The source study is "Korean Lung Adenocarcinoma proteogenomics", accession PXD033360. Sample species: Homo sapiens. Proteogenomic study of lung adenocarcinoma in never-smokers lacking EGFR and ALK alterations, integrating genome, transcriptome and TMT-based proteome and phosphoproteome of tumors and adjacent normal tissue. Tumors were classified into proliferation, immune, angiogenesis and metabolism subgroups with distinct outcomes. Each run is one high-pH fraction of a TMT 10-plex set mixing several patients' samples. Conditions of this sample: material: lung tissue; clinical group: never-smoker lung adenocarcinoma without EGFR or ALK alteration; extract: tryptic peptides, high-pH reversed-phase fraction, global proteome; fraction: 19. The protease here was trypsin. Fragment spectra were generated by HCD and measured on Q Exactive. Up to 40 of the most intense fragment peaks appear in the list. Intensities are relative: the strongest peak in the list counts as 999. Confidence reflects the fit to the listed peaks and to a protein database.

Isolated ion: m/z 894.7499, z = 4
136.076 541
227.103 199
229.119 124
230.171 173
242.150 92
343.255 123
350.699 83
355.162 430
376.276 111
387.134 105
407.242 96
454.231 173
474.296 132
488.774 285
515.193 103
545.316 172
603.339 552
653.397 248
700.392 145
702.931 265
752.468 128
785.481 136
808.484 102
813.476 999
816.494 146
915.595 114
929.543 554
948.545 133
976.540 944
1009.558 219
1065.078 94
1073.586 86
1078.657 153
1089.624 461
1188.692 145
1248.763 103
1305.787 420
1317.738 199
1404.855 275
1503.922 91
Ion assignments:
ion	m/z
y1 +K[TMT6plex]	376.276
y6	915.595
y7 +Y	1078.657
y9 +GI	1248.763
y10 +G	1305.787
y10++	653.397
y11 +V	1404.855
y11++	702.931
y12 +V	1503.922
y12++	752.468
y13++ +Q	816.494
y15++ +PE	929.543
y16++ +C[Carbamidomethyl]	1009.558
y17++ +Q	1073.586
b1 +[TMT6plex]-L	343.255
b2 +M	474.296
b3 +E	603.339
b4 +P	700.392
b5 +I	813.476
b6 +Y	976.540
b7 +L	1089.624
b8 +V	1188.692
b9 +E	1317.738
y17-NH3++	1065.078
a5	785.481
a6	948.545
int EP	227.103
int VE	229.119
int IQ	242.150
int PEQ	355.162
int C[Carbamidomethyl]PE	387.134
int PEQV	454.231
int QC[Carbamidomethyl]PE	515.193
Imm-Y	136.076
tag ion	230.171
Matches:
* [TMT6plex]-LMEPIYLVEIQC[Carbamidomethyl]PEQVVGGIYGVLNRK[TMT6plex]	99%
Molecular formula: C157[13C]8H269N37[15N]2O44S2
Mass error: +1.2 ppm
Share of listed intensity explained: 92%
Bond coverage: 20 of 26
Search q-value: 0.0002
Source protein: Elongation factor 2 (EEF2, P13639)
Location: 740-766